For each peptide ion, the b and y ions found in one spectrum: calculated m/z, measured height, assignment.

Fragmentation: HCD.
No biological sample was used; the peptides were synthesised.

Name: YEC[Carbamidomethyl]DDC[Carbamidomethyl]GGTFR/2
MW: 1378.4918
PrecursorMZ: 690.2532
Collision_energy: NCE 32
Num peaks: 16
175.119 14 y1+
293.113 36 b2+
322.187 11 y2+
349.158 2 y6++
423.235 8 y3+
453.144 7 b3+
480.257 14 y4+
537.278 44 y5+
544.200 14 y9++
568.171 1 b4+
683.198 2 b5+
697.309 55 y6+
812.336 46 y7+
927.362 52 y8+
1087.393 100 y9+
1216.436 15 y10+

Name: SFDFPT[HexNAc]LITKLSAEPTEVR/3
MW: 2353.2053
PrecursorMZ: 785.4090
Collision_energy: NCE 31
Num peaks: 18
175.119 5 y1+
235.108 38 b2+
274.187 17 y2+
350.135 100 b3+
497.203 5 b4+
601.330 40 y5+
615.838 4 y11++
672.380 3 y12++
728.922 10 y13++
730.373 4 y6+
801.410 15 y7+
888.442 43 y8+
929.512 9 y15++
1001.526 36 y9+
1060.560 3 y17++
1129.621 18 y10+
1230.669 37 y11+
1343.753 17 y12+

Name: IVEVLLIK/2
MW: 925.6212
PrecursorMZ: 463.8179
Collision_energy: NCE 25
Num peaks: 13
147.113 3 y1+
213.160 36 b2+
260.197 5 y2+
342.202 8 b3+
373.281 4 y3+
407.276 3 y7++
441.271 2 b4+
486.365 5 y4+
554.355 3 b5+
585.433 11 y5+
667.439 2 b6+
714.476 100 y6+
813.544 28 y7+

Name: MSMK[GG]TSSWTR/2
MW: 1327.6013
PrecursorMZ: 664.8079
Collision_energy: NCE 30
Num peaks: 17
175.119 9 y1+
219.080 13 b2+
276.167 8 y2+
350.120 2 b3+
462.246 9 y3+
490.251 20 y7++
549.278 13 y4+
555.772 33 y8++
592.258 9 b4+
599.288 19 y9++
636.310 47 y5+
693.306 5 b5+
737.358 100 y6+
979.496 39 y7+
1053.449 1 b8+
1110.536 16 y8+
1197.568 14 y9+

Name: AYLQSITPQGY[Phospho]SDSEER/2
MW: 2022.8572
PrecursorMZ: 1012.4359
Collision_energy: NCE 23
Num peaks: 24
175.119 2 y1+
235.108 9 b2+
304.162 4 y2+
348.192 10 b3+
476.250 10 b4+
520.236 6 y4+
563.282 10 b5+
624.232 6 y10++
635.263 2 y5+
674.756 3 y11++
676.366 13 b6+
722.295 7 y6+
777.414 20 b7+
838.844 13 y14++
895.386 13 y15++
965.325 3 y7+
1002.525 2 b9+
1022.346 10 y8+
1150.405 2 y9+
1247.458 100 y10+
1302.577 1 b11+
1348.505 62 y11+
1461.589 10 y12+
1548.621 15 y13+

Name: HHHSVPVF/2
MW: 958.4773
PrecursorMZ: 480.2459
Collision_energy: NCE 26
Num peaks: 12
166.086 19 y1+
265.155 6 y2+
275.125 19 b2+
299.646 24 b5++
348.172 85 b6++
362.207 80 y3+
397.706 59 b7++
412.184 5 b3+
499.216 7 b4+
598.284 100 b5+
794.406 13 b7+
822.426 4 y7+

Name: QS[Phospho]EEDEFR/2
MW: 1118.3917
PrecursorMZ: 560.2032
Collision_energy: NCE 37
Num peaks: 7
175.119 49 y1+
296.064 2 b2+
322.187 100 y2+
451.230 62 y3+
566.257 76 y4+
695.299 48 y5+
824.342 17 y6+

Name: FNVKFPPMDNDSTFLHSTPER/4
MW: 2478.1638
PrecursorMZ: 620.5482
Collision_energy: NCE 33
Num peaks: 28
175.119 51 y1+
262.119 66 b2+
304.162 8 y2+
361.187 7 b3+
363.680 28 y6++
367.205 39 b6++
401.214 47 y3+
415.732 7 b7++
420.222 7 y7++
489.282 21 b4+
502.262 24 y4+
544.280 7 y9++
582.930 10 y15+++
587.796 30 y10++
589.294 100 y5+
615.281 51 y16+++
636.350 44 b5+
645.310 23 y11++
702.331 17 y12++
726.353 96 y6+
733.403 46 b6+
759.845 42 y13++
839.437 51 y7+
873.891 33 y15++
922.418 58 y16++
986.505 32 y8+
1087.553 8 y9+
1174.585 9 y10+

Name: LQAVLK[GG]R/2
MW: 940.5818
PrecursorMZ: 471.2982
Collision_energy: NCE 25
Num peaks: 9
242.150 39 b2+
313.187 14 b3+
412.255 4 b4+
414.756 9 y6++
417.257 6 y2+
530.341 20 y3+
629.409 24 y4+
700.446 100 y5+
828.505 4 y6+